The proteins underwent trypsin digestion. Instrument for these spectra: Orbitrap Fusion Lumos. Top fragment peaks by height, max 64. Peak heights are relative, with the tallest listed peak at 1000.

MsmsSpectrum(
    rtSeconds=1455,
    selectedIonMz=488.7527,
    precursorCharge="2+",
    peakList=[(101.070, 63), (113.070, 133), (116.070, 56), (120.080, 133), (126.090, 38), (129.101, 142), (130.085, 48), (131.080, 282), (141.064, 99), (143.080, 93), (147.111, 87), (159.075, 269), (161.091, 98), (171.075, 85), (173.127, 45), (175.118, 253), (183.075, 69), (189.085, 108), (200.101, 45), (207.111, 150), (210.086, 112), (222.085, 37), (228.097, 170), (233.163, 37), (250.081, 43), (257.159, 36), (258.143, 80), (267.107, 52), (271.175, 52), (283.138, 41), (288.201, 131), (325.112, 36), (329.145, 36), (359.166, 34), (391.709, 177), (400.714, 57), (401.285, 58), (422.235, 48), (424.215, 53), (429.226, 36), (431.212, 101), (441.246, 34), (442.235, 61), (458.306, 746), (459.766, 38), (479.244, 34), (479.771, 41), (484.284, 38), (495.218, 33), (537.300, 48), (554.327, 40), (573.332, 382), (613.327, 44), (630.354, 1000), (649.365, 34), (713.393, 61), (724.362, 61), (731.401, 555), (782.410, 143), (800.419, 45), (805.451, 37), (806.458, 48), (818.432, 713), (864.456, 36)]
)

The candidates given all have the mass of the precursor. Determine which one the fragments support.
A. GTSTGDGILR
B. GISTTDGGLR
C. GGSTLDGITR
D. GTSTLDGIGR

It's A: GTSTGDGILR.

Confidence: secure, 99%
Explained peaks: 630.354 [y6], 458.306 [y4], 818.432 [y8], 731.401 [y7], 573.332 [y5], 131.080 [a2], 159.075 [b2], 175.118 [y1], 228.097 [b3-H2O], 288.201 [y2], 189.085 [internal TS], 141.064 [b2-H2O], 161.091 [internal TS-CO], 171.075 [internal TS-H2O], 713.393 [y7-H2O], 401.285 [y3], 400.714 [y8-H2O(2+)], 271.175 [y2-NH3], 800.419 [y8-H2O], 613.327 [y6-NH3], 329.145 [b4-H2O]